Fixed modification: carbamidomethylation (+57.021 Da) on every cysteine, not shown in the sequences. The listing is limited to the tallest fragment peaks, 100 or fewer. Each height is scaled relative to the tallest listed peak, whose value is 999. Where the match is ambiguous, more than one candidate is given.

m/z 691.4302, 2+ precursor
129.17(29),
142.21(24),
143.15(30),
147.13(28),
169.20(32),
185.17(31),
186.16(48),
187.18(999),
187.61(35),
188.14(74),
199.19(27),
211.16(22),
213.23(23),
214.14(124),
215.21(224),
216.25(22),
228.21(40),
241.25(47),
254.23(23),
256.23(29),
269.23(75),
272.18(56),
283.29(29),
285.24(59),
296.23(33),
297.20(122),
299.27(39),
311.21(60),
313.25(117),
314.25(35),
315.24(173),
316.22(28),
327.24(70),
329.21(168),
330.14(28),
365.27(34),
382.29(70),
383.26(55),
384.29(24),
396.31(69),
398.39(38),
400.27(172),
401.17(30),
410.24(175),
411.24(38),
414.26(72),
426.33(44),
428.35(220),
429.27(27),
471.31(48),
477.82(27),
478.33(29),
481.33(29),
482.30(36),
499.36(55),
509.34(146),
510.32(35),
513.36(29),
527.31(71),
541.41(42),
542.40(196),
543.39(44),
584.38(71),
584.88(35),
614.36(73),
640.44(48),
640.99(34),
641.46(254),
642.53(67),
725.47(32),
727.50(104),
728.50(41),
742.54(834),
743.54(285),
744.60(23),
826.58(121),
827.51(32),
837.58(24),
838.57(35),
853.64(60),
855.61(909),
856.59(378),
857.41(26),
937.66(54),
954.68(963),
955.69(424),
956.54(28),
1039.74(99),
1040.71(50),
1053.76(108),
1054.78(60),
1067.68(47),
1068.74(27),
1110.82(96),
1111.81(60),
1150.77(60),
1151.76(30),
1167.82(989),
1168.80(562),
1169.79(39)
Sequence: TIGGVVITVARPAK
ID confidence: confident
Molecular formula: C62H112N18O17
Theoretical neutral mass: 1380.8453 Da
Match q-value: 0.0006
Source protein: Flagellar associated protein (CHLRE_12g544450v5, A0A2K3D6N5)
Residues the ladder does not order: T1-I2, P12-A13
Fragment annotation:
  187.18 a2
  1167.82 y12
  954.68 y9
  855.61 y8
  742.54 y7
  1168.80 y12 13C
  955.69 y9 13C
  856.59 y8 13C
  743.54 y7 13C
  641.46 y6
  215.21 b2
  428.35 b5
  542.40 y5
  410.24 b5-H2O
  315.24 y3
  400.27 a5
  329.21 b4
  509.34 b6-H2O
  297.20 y3-H2O
  1053.76 y10
  1039.74 a11
  1110.82 y11
  642.53 y6 13C
  1111.81 y11 13C
  1054.78 y10 13C
  1150.77 y12-NH3
  311.21 b4-H2O
  272.18 b3
  499.36 a6
  937.66 y9-NH3
  640.44 b7
  471.31 y4
  1067.68 b11
  543.39 y5 13C
  411.24 b5-H2O 13C
  510.32 b6-H2O 13C
  838.57 y8-NH3
  725.47 y7-NH3
  1151.76 y12-NH3 13C
  129.17 y1-H2O
  147.13 y1
  429.27 b5 13C
  1068.74 b11 13C
  837.58 y8-H2O
  254.23 b3-H2O

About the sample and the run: In terms of species, the sample is from Chlamydomonas reinhardtii. Experimental condition: material: cells; genotype: expressing Venus-3xFLAG-tagged chloroplast protein; treatment: anti-FLAG affinity purification; medium: TP medium, air bubbling, 150 umol photons m-2 s-1 light; extract: FLAG pull-down eluate, in-gel tryptic digest. Digest: trypsin. Measurements were performed with Orbitrap Fusion Lumos as the instrument. Expect fragment mass errors of up to 0.5 m/z.